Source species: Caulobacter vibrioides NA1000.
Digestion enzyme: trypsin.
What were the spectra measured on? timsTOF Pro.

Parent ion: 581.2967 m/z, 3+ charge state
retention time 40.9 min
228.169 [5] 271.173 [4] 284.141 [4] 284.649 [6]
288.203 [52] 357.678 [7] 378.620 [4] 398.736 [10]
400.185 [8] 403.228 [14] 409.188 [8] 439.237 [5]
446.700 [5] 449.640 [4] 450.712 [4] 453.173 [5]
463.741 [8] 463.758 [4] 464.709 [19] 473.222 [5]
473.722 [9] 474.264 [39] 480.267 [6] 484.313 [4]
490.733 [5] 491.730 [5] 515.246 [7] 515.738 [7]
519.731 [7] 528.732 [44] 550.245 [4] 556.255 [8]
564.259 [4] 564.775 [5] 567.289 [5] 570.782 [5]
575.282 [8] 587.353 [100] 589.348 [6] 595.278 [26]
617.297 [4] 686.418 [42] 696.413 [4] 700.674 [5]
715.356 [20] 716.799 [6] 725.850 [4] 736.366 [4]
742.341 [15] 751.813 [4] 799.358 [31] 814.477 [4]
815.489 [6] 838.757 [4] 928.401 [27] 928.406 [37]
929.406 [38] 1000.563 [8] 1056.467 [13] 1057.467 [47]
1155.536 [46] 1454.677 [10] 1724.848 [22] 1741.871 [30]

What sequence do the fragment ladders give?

The precursor at m/z 581.2967, charge 3+, has a neutral mass of 1740.868 Da.

y series, C-terminal residue first, counted from water plus a proton (19.018):
y2 288.203: +269.185 = possibly L/I + R
y3 403.228: +115.025 = D
y4 474.264: +71.036 = A
y5 587.353: +113.089 = L/I
y6 686.418: +99.065 = V
y7 814.477: +128.059 = Q
From the last y ion to the intact peptide (MH+): 927.40 = a gap of unknown composition

b ions read from the N-terminal end; the starting point is a proton (1.007):
b ion 409.188: +408.181 = a gap of unknown composition
b ion 595.278: +186.090 = W
b ion 742.341: +147.063 = F
b ion 799.358: +57.017 = G
b ion 928.406: +129.048 = E
b ion 1056.467: +128.061 = Q
b ion 1155.536: +99.069 = V
b ion 1454.677: +299.141 = a gap of unknown composition
From the last b ion to the whole peptide (MH+, less water): 269.19 = possibly L/I + R

These steps get as far as [408.181]WFGEQVLAD[269.185], leaving the gaps open. Any L could be I.

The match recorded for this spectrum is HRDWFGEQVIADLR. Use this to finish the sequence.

Gap 408.181 -> HRD (408.187)
Gap 269.185 -> LR (269.185)
Whole peptide: calculated 1740.870 Da, measured 1740.868.

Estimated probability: 99%
Matched peaks: y(2)-NH3 = 271.173, y(2) = 288.203, y(7)-H2O^2 = 398.736, b(6)^2 = 400.185, y(3) = 403.228, b(3) = 409.188, y(8)-NH3^2 = 463.758, b(7)^2 = 464.709, y(4) = 474.264, b(8)-H2O^2 = 519.731, b(8)^2 = 528.732, y(5) = 587.353, b(4) = 595.278, y(6) = 686.418, b(5) = 742.341, b(6) = 799.358, y(7) = 814.477, b(7) = 928.406, b(7) iso1 = 929.406, b(8) = 1056.467, b(9) = 1155.536, b(12) = 1454.677, p = 1741.871